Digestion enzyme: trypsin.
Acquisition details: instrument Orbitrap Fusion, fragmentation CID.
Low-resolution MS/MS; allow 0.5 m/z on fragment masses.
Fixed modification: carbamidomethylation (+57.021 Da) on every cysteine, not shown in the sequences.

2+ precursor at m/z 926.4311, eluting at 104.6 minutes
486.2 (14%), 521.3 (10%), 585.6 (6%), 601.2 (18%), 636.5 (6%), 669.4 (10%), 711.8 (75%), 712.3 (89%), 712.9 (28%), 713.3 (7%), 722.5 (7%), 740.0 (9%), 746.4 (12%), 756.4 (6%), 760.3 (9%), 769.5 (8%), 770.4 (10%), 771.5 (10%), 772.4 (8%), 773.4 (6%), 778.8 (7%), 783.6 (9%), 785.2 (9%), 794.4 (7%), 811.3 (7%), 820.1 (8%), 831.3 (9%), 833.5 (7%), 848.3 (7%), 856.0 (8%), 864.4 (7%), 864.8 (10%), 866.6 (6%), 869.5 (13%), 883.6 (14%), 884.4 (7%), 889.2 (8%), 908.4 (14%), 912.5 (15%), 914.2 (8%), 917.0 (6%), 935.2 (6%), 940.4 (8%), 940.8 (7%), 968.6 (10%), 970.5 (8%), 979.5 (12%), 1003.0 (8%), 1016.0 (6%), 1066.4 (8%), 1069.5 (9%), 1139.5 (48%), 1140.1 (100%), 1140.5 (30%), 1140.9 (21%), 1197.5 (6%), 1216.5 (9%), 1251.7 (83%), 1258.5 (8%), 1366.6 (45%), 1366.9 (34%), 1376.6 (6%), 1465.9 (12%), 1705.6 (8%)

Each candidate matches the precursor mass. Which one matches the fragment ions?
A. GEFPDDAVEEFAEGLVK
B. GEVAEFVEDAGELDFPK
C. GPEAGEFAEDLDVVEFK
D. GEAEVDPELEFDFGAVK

D
Series b and y, matched ions: 5 for A, 5 for B, 3 for C and 14 for D.

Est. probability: 0.99
Annotation: 521.3 y5; 636.5 y6; 783.6 y7; 912.5 y8; 1251.7 y11; 1366.6 y12; 1465.9 y13; 833.5 y15^2; 486.2 b5; 601.2 b6; 940.4 b9; 1069.5 b10; 1216.5 b11; 1705.6 b16